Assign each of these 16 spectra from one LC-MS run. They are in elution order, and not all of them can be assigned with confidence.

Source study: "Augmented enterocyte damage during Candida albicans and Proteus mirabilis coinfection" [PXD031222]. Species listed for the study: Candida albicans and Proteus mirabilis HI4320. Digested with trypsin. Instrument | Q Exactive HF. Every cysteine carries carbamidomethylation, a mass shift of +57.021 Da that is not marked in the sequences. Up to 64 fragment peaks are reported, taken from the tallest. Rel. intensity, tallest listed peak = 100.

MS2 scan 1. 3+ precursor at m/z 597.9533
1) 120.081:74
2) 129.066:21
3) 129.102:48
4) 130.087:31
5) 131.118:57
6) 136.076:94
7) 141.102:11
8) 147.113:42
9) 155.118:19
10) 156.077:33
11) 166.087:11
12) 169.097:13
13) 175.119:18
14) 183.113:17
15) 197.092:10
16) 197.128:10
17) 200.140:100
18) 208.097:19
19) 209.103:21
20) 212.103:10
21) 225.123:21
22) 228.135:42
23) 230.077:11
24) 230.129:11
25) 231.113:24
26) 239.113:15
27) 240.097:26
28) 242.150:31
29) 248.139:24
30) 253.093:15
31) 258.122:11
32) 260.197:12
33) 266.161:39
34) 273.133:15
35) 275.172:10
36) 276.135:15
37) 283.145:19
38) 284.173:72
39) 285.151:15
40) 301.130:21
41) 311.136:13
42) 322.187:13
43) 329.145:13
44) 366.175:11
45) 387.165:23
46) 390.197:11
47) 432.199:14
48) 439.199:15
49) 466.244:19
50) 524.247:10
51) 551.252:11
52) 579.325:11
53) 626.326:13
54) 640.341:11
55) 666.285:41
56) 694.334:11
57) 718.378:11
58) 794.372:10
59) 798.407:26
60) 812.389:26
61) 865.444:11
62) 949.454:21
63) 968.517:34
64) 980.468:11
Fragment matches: y1+ +K at 147.11, y2+ +H at 284.17, y5+ +NLD at 626.33, y7+ +AD at 812.39, y8+ +H at 949.45, b2+ +IQ at 242.15, b7+ at 980.47, y1-H2O+ at 129.10, y1-NH3+ at 130.09, y2-H2O+ at 266.16, y7-H2O+ at 794.37, b2-NH3+ at 225.12, int LDH at 366.18, int QFY at 439.20, Imm-F at 120.08, Imm-Y at 136.08
Top candidate: IQQFYYHADNLDHK
Probability correct: 90%
Probable co-eluting peptide: NIGISAHIDAGK, 2+, precursor 598.32. Ions: b2+ at 228.14, y3+ at 275.17, y4+ at 390.20, y6+ at 640.34, y8+ at 798.41, y10+ at 968.52

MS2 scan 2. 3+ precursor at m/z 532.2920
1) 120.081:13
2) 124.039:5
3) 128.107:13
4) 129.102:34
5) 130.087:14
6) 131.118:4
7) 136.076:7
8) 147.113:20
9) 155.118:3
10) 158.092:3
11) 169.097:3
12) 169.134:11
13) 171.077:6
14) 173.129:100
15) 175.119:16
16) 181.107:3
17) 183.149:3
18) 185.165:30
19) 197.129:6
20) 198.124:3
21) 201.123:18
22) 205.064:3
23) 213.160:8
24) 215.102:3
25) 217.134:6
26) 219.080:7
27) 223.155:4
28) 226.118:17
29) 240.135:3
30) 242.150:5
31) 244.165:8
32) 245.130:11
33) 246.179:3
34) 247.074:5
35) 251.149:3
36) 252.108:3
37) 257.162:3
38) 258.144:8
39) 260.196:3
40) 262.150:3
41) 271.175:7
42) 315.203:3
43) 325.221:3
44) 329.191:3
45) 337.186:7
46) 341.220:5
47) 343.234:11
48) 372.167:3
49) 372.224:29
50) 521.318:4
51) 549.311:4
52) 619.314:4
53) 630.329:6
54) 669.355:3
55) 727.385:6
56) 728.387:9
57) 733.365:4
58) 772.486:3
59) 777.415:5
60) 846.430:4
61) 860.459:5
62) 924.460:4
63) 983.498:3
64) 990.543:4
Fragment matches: y1+ +K at 147.11, y3+ +PQ at 372.22, y8+ at 983.50, b2+ +TV at 201.12, y1-H2O+ at 129.10, y1-NH3+ at 130.09, y2-H2O+ at 257.16, y2-NH3+ at 258.14, y6-CH4SO+ at 669.36, y9-CH4SO+ at 990.54, a2+ at 173.13, int VLQ at 341.22
Top candidate: TVVLQAHLDM(ox)VPQK
Probability correct: 90%

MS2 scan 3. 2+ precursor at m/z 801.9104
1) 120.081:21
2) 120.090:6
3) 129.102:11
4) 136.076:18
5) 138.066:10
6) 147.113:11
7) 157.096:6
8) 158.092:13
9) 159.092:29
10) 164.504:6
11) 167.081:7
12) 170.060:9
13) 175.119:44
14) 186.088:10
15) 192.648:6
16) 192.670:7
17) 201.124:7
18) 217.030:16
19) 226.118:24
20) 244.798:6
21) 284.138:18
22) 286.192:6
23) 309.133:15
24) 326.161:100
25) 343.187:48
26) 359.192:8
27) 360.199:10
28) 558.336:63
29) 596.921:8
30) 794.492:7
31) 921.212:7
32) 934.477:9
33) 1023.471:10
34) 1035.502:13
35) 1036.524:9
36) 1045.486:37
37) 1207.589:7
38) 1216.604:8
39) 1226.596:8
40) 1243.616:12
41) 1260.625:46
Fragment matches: y1+ +R at 175.12, y3+ +GQ at 360.20, y5+ +VV at 558.34, y8+ +FND at 934.48, y11+ +PQT at 1260.63, b2+ +WR at 343.19, b8+ at 1045.49, b10+ +VV at 1243.62, y1-NH3+ at 158.09, b2-NH3+ at 326.16, b10-NH3+ at 1226.60, int VG-CO at 129.10, int VG at 157.10, int GQ at 186.09, int PQ at 226.12, Imm-F at 120.08, Imm-W at 159.09
Top candidate: WRPQTFNDVVGQR
Probability correct: 99%

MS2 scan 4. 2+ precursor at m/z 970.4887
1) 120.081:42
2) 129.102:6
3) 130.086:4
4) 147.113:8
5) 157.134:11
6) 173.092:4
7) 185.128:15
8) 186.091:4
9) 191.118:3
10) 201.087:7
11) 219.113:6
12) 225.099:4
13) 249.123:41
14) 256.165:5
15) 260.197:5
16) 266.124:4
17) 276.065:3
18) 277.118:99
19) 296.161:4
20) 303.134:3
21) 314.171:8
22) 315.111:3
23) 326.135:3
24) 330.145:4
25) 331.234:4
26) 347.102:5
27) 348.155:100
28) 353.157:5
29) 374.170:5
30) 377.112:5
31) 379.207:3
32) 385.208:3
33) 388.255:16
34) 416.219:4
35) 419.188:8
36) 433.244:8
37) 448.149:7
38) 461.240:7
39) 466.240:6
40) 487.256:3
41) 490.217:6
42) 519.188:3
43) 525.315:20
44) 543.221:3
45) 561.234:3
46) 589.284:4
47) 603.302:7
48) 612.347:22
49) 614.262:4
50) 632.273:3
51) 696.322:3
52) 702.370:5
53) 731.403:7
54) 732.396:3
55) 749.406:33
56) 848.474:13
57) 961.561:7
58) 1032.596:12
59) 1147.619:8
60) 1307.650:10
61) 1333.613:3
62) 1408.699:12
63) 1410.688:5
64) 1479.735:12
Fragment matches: y1+ +K at 147.11, y2+ +L at 260.20, y3+ +A at 331.23, y4+ +G at 388.26, y5+ +H at 525.32, y6+ +S at 612.35, y7+ +H at 749.41, y8+ +V at 848.47, y9+ +L at 961.56, y10+ +A at 1032.60, y11+ +D at 1147.62, y12+ +C at 1307.65, y13+ +T at 1408.70, y14+ +A at 1479.74, b2+ +FE at 277.12, b3+ +A at 348.16, b4+ +L at 461.24, y1-H2O+ at 129.10, y1-NH3+ at 130.09, b3-H2O+ at 330.15, a2+ at 249.12, a4+ at 433.24, int AL-CO at 157.13, int AT at 173.09, int AL at 185.13, int EA at 201.09, int HS at 225.10, int ALA at 256.17, int HGA at 266.12, int CD at 276.07, int EAL-H2O at 296.16, int EAL at 314.17, int CDA at 347.10, int SHGA at 353.16, int TCD at 377.11, int HGAL at 379.21, int EALA at 385.21, int ATCD at 448.15, Imm-F at 120.08
Top candidate: FEALATCDALVHSHGALK
Probability correct: 99%

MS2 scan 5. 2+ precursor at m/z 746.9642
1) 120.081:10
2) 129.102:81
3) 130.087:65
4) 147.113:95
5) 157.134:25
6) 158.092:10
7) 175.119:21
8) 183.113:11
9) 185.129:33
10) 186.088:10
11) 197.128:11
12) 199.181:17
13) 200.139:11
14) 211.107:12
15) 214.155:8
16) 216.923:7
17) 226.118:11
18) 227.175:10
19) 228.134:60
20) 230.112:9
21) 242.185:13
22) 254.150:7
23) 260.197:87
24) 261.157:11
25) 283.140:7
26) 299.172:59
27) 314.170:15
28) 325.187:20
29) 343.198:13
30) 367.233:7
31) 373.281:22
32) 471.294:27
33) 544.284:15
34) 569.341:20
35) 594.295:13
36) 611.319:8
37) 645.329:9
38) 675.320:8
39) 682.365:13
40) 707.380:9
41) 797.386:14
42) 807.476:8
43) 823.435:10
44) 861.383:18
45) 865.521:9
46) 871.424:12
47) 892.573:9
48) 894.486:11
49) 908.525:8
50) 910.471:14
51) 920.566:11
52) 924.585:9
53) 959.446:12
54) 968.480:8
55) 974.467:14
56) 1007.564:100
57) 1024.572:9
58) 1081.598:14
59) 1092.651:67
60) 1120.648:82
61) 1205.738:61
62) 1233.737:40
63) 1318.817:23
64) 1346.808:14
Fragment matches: y1+ +K at 147.11, y2+ +L at 260.20, y3+ +I at 373.28, y9+ at 924.59, b2+ +IA at 185.13, b3+ +E at 314.17, b5+ +VR at 569.34, b10+ at 1007.56, b11+ +I at 1120.65, b12+ +I at 1233.74, b13+ +L at 1346.81, y1-H2O+ at 129.10, y1-NH3+ at 130.09, y2-H2O+ at 242.19, a2+ at 157.13, a11+ at 1092.65, a12+ at 1205.74, a13+ at 1318.82, int II-CO at 199.18, int QV-CO at 200.14, int PQ at 226.12, int II at 227.18, int QV at 228.13, int PQV at 325.19
Top candidate: IAEVRPQVGGIILK
Probability correct: 99%

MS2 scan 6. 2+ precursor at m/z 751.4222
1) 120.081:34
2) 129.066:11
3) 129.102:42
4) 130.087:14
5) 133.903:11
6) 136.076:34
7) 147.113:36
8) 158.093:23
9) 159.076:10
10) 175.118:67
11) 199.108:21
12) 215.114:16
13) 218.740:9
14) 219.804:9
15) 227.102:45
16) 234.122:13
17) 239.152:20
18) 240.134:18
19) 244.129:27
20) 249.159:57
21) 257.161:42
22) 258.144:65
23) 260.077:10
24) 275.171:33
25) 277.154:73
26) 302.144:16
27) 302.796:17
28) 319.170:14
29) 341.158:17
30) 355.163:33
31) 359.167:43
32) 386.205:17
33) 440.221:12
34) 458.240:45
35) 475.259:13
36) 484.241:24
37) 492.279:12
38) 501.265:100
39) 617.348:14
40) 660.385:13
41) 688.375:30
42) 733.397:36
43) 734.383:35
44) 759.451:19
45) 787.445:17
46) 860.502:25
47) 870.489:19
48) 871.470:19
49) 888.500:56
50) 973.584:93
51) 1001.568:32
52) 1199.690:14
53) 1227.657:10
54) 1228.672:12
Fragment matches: y1+ +K at 147.11, y2+ +Q at 275.17, y4+ +PE at 501.27, b6+ at 688.38, b7+ +V at 787.45, b8+ +T at 888.50, b9+ +I at 1001.57, b11+ +PE at 1227.66, y1-H2O+ at 129.10, y1-NH3+ at 130.09, y2-H2O+ at 257.16, y2-NH3+ at 258.14, y3-H2O+ at 386.21, y4-NH3+ at 484.24, b8-H2O+ at 870.49, b8-NH3+ at 871.47, b9-H2O++ at 492.28, a6+ at 660.39, a7+ at 759.45, a8+ at 860.50, a9+ at 973.58, int PEQ at 355.16, Imm-F at 120.08
Top candidate: REALFAVTIPEQK
Probability correct: 99%

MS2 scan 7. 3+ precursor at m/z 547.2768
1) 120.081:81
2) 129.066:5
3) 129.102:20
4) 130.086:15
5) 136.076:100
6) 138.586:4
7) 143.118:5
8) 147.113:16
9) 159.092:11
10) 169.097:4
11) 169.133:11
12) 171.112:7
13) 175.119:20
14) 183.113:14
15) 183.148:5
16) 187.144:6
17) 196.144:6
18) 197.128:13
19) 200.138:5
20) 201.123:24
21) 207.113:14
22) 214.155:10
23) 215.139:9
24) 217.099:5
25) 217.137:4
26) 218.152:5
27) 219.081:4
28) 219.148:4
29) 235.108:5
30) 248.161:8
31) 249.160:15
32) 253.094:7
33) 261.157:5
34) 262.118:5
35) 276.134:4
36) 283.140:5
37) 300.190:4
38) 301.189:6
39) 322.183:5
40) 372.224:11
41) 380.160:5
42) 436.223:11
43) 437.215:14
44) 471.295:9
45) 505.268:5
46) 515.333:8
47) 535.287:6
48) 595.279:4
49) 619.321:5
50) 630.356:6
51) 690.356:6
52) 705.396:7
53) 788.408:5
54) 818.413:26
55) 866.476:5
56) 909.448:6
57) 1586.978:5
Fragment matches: y1+ +K at 147.11, y2+ +A at 218.15, y4+ +AM(ox) at 436.22, y5+ +V at 535.29, b3+ +IAH at 322.18, b4+ +D at 437.22, y1-H2O+ at 129.10, y1-NH3+ at 130.09, y2-H2O+ at 200.14, y2-NH3+ at 201.12, y3-CH4SO+ at 301.19, y4-CH4SO+ at 372.22, y5-CH4SO+ at 471.30, y7-CH4SO+ at 705.40, b6-H2O+ at 619.32, b7-H2O+ at 690.36, int VA-CO at 143.12, int VA at 171.11, int AY-CO at 207.11, int AM(ox) at 219.08, int AY at 235.11, int HD at 253.09, Imm-F at 120.08, Imm-Y at 136.08
Top candidate: IAHDISAYSFVAM(ox)AK
Probability correct: 90%

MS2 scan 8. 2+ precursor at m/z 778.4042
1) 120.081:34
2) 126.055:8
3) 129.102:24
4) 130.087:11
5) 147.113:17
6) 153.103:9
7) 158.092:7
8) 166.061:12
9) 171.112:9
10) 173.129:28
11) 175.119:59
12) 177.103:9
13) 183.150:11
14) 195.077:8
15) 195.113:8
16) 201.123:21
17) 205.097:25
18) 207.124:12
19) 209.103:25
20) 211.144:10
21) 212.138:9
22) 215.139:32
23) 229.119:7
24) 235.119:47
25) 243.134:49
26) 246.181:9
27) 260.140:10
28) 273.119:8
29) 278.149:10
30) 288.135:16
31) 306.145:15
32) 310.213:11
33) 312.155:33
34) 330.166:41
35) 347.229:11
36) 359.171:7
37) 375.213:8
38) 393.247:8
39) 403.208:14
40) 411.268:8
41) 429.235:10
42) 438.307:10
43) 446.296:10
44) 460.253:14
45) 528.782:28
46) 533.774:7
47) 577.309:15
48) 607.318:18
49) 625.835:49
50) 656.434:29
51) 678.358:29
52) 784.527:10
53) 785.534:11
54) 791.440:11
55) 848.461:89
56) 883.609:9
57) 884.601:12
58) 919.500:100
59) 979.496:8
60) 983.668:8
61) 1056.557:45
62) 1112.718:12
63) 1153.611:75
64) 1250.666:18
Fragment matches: y1+ +R at 175.12, y4+ +GLD at 460.25, y5+ +F at 607.32, y6+ +A at 678.36, y7+ +L at 791.44, y8+ +G at 848.46, y9+ +A at 919.50, y10+ +H at 1056.56, y10++ at 528.78, y11+ +P at 1153.61, y11++ at 577.31, y12+ +P at 1250.67, y12++ at 625.84, b2+ +FG at 205.10, b3+ +T at 306.15, y1-NH3+ at 158.09, y2-NH3+ at 273.12, b3-H2O+ at 288.14, a2+ at 177.10, a3+ at 278.15, int GL at 171.11, int PP at 195.11, int LD-CO at 201.12, int PH-CO at 207.12, int HA at 209.10, int LD at 229.12, int PH at 235.12, int PPHA at 403.21, Imm-F at 120.08
Top candidate: FGTPPHAGLAFGLDR
Probability correct: 99%

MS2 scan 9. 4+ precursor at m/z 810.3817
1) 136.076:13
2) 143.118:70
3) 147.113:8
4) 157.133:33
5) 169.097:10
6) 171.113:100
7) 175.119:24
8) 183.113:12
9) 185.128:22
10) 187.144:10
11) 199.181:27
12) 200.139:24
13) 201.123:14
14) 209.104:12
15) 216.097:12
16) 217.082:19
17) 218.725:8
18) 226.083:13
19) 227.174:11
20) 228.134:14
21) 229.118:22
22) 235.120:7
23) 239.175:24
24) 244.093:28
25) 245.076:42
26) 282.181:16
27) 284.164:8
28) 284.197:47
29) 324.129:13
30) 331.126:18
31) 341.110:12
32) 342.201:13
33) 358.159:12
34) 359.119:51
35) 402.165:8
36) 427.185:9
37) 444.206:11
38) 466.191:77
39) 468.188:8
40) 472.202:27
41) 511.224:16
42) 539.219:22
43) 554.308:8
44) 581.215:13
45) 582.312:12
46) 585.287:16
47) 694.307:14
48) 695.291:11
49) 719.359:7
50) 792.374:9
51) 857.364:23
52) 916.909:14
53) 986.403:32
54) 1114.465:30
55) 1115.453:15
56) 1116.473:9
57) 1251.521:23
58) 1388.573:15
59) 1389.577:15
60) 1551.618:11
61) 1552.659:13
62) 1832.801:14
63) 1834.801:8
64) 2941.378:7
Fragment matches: y1+ +R at 175.12, y3+ +MC at 466.19, y4+ +D at 581.22, y5+ +I at 694.31, y6+ +Y at 857.36, y7+ +E at 986.40, y8+ +Q at 1114.47, y9+ +H at 1251.52, y10+ +H at 1388.57, y14+ at 1832.80, y14++ at 916.91, b2+ +VA at 171.11, b3+ +I at 284.20, a2+ at 143.12, int AI-CO at 157.13, int PA at 169.10, int IS-H2O at 183.11, int AI at 185.13, int IL-CO at 199.18, int NI-CO at 200.14, int IS at 201.12, int AH at 209.10, int SQ at 216.10, int DE-CO at 217.08, int EN-H2O at 226.08, int IL at 227.17, int NI at 228.13, int LD at 229.12, int HP at 235.12, int EN at 244.09, int DE at 245.08, int PAL at 282.18, int DAH at 324.13, int SQD at 331.13, int DEN-H2O at 341.11, int ILD at 342.20, int LDE at 358.16, int DEN at 359.12, int ENIS at 444.21, int LDEN at 472.20, int PALYHH at 719.36, Imm-Y at 136.08, y10+ isotope at 1389.58
Top candidate: VAILDENISQDAHPALYHHQEYIDMCR
Probability correct: 99%

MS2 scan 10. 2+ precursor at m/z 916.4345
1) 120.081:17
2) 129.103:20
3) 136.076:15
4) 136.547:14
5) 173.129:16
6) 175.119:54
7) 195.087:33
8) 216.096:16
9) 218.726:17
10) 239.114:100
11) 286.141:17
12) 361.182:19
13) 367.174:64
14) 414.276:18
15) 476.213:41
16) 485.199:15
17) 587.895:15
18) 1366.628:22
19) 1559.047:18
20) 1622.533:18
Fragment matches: y1+ +R at 175.12, y3+ +AD at 361.18, y4+ +D at 476.21, y11+ at 1366.63, b2+ +TH at 239.11, b3+ +Q at 367.17, Imm-F at 120.08
Top candidate: THQVWSIEIFDDADR
Probability correct: 90%

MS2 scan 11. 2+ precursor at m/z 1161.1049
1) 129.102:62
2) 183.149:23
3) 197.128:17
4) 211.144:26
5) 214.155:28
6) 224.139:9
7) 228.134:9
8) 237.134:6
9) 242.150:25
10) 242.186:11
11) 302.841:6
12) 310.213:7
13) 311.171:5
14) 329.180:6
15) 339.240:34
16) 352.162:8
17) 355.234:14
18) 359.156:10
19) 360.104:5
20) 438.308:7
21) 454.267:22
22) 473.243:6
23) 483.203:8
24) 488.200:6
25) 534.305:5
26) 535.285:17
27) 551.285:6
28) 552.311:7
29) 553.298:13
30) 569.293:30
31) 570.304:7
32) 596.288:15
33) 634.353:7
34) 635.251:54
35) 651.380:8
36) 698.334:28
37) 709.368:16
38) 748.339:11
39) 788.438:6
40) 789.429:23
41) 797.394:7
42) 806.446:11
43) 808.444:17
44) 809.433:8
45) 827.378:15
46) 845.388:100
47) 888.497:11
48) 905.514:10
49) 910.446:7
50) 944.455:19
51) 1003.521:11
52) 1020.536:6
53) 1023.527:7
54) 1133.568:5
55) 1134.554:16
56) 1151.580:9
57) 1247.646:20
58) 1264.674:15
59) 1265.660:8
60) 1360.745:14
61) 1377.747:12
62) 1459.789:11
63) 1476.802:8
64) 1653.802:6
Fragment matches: y5+ at 635.25, y6+ +L at 748.34, y7+ +P at 845.39, y8+ +V at 944.46, b2+ +QL at 242.15, b3+ +I at 355.23, b7+ at 806.45, b8+ +V at 905.51, b9+ +D at 1020.54, b10+ +M at 1151.58, b11+ +L at 1264.67, b12+ +I at 1377.75, b13+ +V at 1476.80, y7-H2O+ at 827.38, b2-H2O+ at 224.14, b5-H2O+ at 552.31, b5-NH3+ at 553.30, b6-H2O+ at 651.38, b7-H2O+ at 788.44, b7-NH3+ at 789.43, b8-NH3+ at 888.50, b9-NH3+ at 1003.52, b10-H2O+ at 1133.57, b10-NH3+ at 1134.55, b11-NH3+ at 1247.65, b12-NH3+ at 1360.75, b13-NH3+ at 1459.79, a2+ at 214.16, int PL-CO at 183.15, int VP at 197.13, int PL at 211.14, int IN at 228.13, int VH at 237.13, int LK at 242.19, int IVP at 310.21, int INT-H2O at 311.17, int INT at 329.18, int PLK at 339.24, int HVD at 352.16, int KDD at 359.16, int DDE at 360.10, int VPLK at 438.31, int PLKD at 454.27, int DMLI at 473.24, int HVDM at 483.20, int KDDE at 488.20, int PLKDD at 569.29, int PLKDDE at 698.33
Top candidate: QLINTVHVDMLIVPLKDDEE
Probability correct: 99%

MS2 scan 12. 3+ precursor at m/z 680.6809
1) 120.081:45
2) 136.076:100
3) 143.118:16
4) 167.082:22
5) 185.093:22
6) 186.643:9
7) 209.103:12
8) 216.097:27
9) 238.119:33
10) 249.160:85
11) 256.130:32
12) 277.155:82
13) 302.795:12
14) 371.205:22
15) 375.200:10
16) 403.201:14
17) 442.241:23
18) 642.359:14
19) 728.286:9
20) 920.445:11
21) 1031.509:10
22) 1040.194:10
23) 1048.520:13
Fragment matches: y3+ +HSK at 371.21, y4+ +A at 442.24, y6+ +SI at 642.36, y10+ at 1048.52, b2+ +IY at 277.16, y10-NH3+ at 1031.51, a2+ at 249.16, int PS-H2O at 167.08, int PS at 185.09, int AH at 209.10, int APS-H2O at 238.12, int APS at 256.13, int MSIA at 403.20, Imm-F at 120.08, Imm-Y at 136.08
Top candidate: IYLAPSAFEAGFMSIAHSK
Probability correct: 90%

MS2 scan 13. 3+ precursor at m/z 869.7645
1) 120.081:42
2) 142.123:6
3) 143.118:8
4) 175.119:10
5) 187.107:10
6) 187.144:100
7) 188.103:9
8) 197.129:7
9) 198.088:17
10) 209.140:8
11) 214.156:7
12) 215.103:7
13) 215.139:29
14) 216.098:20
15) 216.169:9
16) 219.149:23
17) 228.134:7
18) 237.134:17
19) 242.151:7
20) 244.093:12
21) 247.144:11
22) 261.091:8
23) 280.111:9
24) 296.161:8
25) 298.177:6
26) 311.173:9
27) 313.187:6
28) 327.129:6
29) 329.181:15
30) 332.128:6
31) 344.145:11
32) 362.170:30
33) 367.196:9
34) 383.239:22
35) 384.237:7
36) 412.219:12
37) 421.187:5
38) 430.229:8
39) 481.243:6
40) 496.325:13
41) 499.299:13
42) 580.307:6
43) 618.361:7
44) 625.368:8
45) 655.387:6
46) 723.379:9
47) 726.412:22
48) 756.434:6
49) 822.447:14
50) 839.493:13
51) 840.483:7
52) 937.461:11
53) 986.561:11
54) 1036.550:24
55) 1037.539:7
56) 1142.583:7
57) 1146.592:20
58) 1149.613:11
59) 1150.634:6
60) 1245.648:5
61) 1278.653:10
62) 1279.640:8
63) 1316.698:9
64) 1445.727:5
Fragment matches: y3+ +HVK at 383.24, y4+ +L at 496.33, y5+ +E at 625.37, y5++ at 313.19, y6+ +T at 726.41, y7+ +L at 839.49, y8+ +F at 986.56, y9+ +C at 1146.59, y10+ +V at 1245.65, y11+ +A at 1316.70, y12+ +E at 1445.73, y12++ at 723.38, b2+ +TI at 215.14, b3+ +N at 329.18, b4+ +T at 430.23, b2-H2O+ at 197.13, b3-H2O+ at 311.17, b4-H2O+ at 412.22, a2+ at 187.14, int NT-CO at 188.10, int NT-H2O at 198.09, int HV-CO at 209.14, int NT at 216.10, int IN at 228.13, int HV at 237.13, int NE at 244.09, int ME at 261.09, int MEA at 332.13, int CFL at 421.19, int TELH at 481.24, Imm-F at 120.08
Top candidate: TINTLNETGSMEAVCFLTELHVK
Probability correct: 99%

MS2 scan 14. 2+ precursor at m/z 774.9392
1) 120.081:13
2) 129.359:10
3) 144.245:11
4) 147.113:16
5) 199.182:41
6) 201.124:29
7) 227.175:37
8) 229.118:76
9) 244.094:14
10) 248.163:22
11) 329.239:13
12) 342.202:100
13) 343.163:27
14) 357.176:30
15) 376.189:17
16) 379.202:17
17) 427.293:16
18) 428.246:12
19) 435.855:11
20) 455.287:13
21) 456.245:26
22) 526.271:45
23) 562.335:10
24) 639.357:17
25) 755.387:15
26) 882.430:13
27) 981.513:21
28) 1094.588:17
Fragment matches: y1+ +K at 147.11, y2+ +T at 248.16, y3+ +M at 379.20, y4+ +F at 526.27, y5+ +I at 639.36, y7+ +QD at 882.43, y8+ +V at 981.51, y9+ +I at 1094.59, b2+ +LD at 229.12, b3+ +L at 342.20, b4+ +L at 455.29, a2+ at 201.12, a4+ at 427.29, int LL-CO at 199.18, int LL at 227.18, int QD at 244.09, int VQD at 343.16, int QDI at 357.18, int DIF at 376.19, int IVQD at 456.25, Imm-F at 120.08
Top candidate: LDLLIVQDIFMTK
Probability correct: 99%

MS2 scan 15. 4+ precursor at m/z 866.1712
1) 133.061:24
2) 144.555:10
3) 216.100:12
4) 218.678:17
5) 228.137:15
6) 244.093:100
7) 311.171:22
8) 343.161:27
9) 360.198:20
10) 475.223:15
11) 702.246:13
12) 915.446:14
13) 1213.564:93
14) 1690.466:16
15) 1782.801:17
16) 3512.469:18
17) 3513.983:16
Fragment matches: y3+ +ANR at 360.20, y4+ +D at 475.22, y10+ at 1213.56, b2+ +DQ at 244.09, b3+ +V at 343.16, a2+ at 216.10
Top candidate: DQVQYMDVSTQQVVSVGASLIPFLEHDDANR
Probability correct: 60%
Not ruled out: something else (confidence 40%)

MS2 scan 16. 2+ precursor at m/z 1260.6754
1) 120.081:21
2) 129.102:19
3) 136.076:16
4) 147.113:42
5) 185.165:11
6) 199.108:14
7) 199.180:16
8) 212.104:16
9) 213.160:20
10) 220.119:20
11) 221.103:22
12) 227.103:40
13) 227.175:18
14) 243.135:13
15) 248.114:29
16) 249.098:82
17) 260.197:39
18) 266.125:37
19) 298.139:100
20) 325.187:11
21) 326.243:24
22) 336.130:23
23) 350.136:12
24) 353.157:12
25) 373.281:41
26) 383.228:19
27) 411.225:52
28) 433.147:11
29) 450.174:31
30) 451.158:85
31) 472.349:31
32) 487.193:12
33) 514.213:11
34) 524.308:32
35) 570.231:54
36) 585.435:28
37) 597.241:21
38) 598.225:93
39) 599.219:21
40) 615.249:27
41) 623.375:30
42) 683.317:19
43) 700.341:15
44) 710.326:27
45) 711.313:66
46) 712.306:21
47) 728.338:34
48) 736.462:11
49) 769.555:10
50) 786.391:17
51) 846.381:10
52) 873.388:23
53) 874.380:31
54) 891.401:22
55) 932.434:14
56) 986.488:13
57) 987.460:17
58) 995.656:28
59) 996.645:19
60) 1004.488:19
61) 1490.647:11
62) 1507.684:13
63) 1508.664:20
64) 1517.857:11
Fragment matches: y1+ +K at 147.11, y2+ +I at 260.20, y3+ +L at 373.28, y4+ +V at 472.35, y5+ +L at 585.44, y7+ +AI at 769.56, y9+ +PE at 995.66, b2+ +QH at 266.13, b3+ +S at 353.16, b5+ +DF at 615.25, b6+ +L at 728.34, b7+ +Y at 891.40, b8+ +L at 1004.49, y1-H2O+ at 129.10, b2-H2O+ at 248.11, b2-NH3+ at 249.10, b3-NH3+ at 336.13, b4-H2O+ at 450.17, b4-NH3+ at 451.16, b5-H2O+ at 597.24, b5-NH3+ at 598.23, b6-H2O+ at 710.33, b6-NH3+ at 711.31, b7-H2O+ at 873.39, b7-NH3+ at 874.38, b8-NH3+ at 987.46, b13-H2O+ at 1507.68, b13-NH3+ at 1508.66, a6+ at 700.34, int LV-CO at 185.17, int EP-CO at 199.11, int IL-CO at 199.18, int LV at 213.16, int EP at 227.10, int IL at 227.18, int PEA at 298.14, int ILV at 326.24, int SDF at 350.14, int PEAI at 411.23, int HSDF at 487.19, int PEAIL at 524.31, int PEAILV at 623.38, Imm-F at 120.08, Imm-Y at 136.08
Top candidate: QHSDFLYLTGFSEPEAILVLIK
Probability correct: 99%